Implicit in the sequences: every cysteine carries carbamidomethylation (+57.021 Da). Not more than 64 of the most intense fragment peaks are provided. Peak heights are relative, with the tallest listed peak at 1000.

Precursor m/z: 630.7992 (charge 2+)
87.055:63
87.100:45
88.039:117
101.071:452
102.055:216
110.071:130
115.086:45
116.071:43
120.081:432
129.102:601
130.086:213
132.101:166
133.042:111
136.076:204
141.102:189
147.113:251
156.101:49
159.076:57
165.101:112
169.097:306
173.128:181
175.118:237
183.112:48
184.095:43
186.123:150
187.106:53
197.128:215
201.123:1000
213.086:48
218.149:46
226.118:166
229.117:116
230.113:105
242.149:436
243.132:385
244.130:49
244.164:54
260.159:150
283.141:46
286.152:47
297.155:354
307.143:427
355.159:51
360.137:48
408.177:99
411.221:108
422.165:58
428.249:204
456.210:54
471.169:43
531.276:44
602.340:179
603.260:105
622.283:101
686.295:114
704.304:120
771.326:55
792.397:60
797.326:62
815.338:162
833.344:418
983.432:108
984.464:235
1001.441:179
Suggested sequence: DKTEETEPAQI (almost certain)
Calculated monoisotopic mass: 1259.5881 Da; Error: -3.4 ppm; Bond coverage: 6 of 10; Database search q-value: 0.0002; Protein's organism: Mytilus edulis
Interpreted peaks: 101.07 [imm Q], 242.15 [y2-H2O], 833.34 [b7], 243.13 [y2-NH3], 297.16 [int(PAQ)], 102.06 [imm E], 428.25 [y4], 1001.44 [b9], 226.12 [b2-H2O], 132.10 [y1], 815.34 [b7-H2O], 260.16 [y2], 704.30 [b6], 88.04 [a1], 686.30 [b6-H2O], 411.22 [y4-NH3], 983.43 [b9-H2O], 603.26 [b5], 622.28 [prec-NH3^2], 408.18 [b7-H2O^2], 456.21 [b4-H2O], 244.13 [b2], 360.14 [int(TEE)]

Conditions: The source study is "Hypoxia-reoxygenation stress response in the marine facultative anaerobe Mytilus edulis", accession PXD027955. The sample is from Mytilus edulis. Experimental condition: material: digestive gland mitochondria; extract: phosphoprotein enrichment; treatment: normoxic control. The digesting enzyme was trypsin. Which instrument? Q Exactive.